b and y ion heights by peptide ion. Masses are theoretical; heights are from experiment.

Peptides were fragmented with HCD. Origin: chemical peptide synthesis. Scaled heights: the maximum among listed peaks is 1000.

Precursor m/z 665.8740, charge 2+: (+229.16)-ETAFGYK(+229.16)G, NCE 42
359.213 ... 1000 b1
433.297 ... 620 y2
460.260 ... 810 b2
531.298 ... 960 b3
596.361 ... 260 y3
653.382 ... 700 y4
678.366 ... 510 b4
735.387 ... 630 b5
800.450 ... 380 y5
871.488 ... 270 y6
898.451 ... 210 b6
972.535 ... 320 y7

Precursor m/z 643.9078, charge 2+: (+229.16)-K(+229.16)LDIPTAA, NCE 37
161.092 ... 154 y2
262.140 ... 154 y3
359.193 ... 462 y4
464.815 ... 923 b4++
513.342 ... 538 b5++
563.865 ... 615 b6++
587.428 ... 154 b1
599.384 ... 154 b7++
815.539 ... 1000 b3
928.623 ... 154 b4

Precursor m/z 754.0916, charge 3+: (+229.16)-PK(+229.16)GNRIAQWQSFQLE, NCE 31
148.060 ... 291 y1
261.145 ... 491 y2
389.203 ... 73 y3
562.869 ... 18 b6++
598.387 ... 73 b7++
662.417 ... 236 b8++
755.456 ... 164 b9++
819.486 ... 564 b10++
863.002 ... 582 b11++
936.536 ... 546 b12++
1000.565 ... 1000 b13++
1057.107 ... 55 b14++